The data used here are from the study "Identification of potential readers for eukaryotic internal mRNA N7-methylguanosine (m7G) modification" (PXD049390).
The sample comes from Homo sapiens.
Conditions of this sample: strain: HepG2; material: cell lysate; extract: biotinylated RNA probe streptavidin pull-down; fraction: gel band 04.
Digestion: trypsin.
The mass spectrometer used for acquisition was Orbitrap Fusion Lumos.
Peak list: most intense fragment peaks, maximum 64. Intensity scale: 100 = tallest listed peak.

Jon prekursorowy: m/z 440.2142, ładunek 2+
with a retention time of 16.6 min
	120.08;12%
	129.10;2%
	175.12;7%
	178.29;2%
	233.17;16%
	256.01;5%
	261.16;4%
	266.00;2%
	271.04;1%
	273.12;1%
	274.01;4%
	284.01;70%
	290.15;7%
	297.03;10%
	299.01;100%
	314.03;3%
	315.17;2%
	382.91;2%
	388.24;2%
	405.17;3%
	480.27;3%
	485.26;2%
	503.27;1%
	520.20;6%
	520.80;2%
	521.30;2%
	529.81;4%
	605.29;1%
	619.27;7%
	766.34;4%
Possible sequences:
* IFVN(deam)DDR 0.99
Mods: deamidation on N4; Elemental formula: C38H58N10O14; Explained intensity: 24%; Bonds covered: 6 of 6; From protein: Interleukin enhancer-binding factor 3 (ILF3, Q12906); Location: 6-12; Protein's organism: Homo sapiens; Measured neutral mass: 878.414 Da; Order not fixed by the main ion series: none
Interpreted peaks:
| m/z | ion |
|---|---|
| 233.17 | a2 |
| 120.08 | immonium F |
| 619.27 | y5 |
| 175.12 | y1 |
| 290.15 | y2 |
| 520.20 | y4 |
| 261.16 | b2 |
| 766.34 | y6 |
| 405.17 | y3 |
| 273.12 | y2-NH3 |